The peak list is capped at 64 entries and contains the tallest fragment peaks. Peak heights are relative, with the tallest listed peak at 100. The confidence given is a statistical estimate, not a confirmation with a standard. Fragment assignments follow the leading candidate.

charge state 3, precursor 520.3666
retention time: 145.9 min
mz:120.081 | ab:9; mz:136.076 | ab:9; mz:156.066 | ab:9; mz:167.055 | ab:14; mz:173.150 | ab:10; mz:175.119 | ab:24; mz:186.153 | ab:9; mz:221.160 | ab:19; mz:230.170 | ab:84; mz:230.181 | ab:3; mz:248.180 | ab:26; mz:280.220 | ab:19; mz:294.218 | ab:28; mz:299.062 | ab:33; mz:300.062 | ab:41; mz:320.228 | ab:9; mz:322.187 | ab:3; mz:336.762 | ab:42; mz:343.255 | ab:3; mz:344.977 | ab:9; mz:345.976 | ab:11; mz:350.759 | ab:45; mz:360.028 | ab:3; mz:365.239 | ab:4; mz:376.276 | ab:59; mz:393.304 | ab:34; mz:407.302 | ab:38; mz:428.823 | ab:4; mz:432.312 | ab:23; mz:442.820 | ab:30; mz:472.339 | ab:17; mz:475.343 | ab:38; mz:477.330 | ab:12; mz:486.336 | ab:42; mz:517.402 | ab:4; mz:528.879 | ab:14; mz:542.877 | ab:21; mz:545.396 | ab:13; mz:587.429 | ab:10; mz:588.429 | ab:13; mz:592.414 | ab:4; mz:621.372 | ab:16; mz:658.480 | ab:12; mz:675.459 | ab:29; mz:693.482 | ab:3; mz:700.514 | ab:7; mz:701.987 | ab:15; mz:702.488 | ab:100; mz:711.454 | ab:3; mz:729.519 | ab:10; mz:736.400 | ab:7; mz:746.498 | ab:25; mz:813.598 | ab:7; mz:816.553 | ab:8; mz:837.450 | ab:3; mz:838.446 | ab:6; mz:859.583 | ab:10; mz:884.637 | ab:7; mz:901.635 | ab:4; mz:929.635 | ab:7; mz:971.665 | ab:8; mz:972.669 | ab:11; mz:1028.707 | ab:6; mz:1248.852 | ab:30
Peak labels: 376.276 = y1 +K(tmt), 475.343 = y2 +V, 588.429 = y3 +L, 675.459 = y4 +S, 746.498 = y5 +A, 859.583 = y6 +L, 972.669 = y7 +L, 587.429 = b1 +(tmt)-K(tmt), 294.218 = b1++, 700.514 = b2 +L, 350.759 = b2++, 813.598 = b3 +L, 407.302 = b3++, 884.637 = b4 +A, 442.820 = b4++, 971.665 = b5 +S, 486.336 = b5++, 542.877 = b6++ +L, 592.414 = b7++ +V, 365.239 = y5-NH3++, 477.330 = b5-H2O++, 230.170 = whole tag
Proposed peptide: (tmt)-K(tmt)LLASLVK(tmt) (99%)
Modified residues: a TMT 6/10/11-plex tag on the N-terminus, a TMT 6/10/11-plex tag on K1 and a TMT 6/10/11-plex tag on K8
Chemical formula: C65[13C]12H138N13[15N]3O16
Monoisotopic mass: 1558.0790 Da
Intensity explained: 45%
Backbone bonds with an ion: 7 of 7
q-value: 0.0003
Protein match: Transcription intermediary factor 1-beta (TRIM28, Q13263)
Residues: 254-261
Observed mass: 1558.078 Da

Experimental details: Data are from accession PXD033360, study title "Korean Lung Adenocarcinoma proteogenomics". The sample analysed here came from Homo sapiens. Enzymatic digestion was performed using trypsin. Setup: Q Exactive, HCD.